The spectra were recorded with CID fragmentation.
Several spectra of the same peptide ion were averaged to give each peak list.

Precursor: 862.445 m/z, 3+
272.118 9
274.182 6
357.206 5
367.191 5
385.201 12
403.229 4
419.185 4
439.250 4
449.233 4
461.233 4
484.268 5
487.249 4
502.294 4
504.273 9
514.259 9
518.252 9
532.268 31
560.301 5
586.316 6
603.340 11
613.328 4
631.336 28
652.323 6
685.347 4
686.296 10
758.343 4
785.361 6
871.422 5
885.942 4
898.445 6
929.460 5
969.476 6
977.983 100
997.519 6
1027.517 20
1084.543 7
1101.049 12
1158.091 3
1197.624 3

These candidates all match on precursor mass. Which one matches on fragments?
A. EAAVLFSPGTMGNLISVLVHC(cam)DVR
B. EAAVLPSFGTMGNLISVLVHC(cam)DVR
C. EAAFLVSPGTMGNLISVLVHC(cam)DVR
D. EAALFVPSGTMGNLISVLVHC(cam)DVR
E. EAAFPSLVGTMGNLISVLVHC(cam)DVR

Option D: EAALFVPSGTMGNLISVLVHC(cam)DVR.

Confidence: 0.99
Fragment assignments: b3 = 272.12, y2 = 274.18, a4 = 357.21, b4-H2O = 367.19, b4 = 385.20, internal AALF = 403.23, a5 = 504.27, b5-H2O = 514.26, b5 = 532.27, a6 = 603.34, b6-H2O = 613.33, b6 = 631.34, y5 = 686.30, y6 = 785.36, y16^2+ = 885.94, y7 = 898.45, y17^2+ = 929.46, y18-NH3^2+ = 969.48, y18^2+ = 977.98, y8 = 997.52, y19^2+ = 1027.52, y9 = 1084.54, y20^2+ = 1101.05, y10 = 1197.62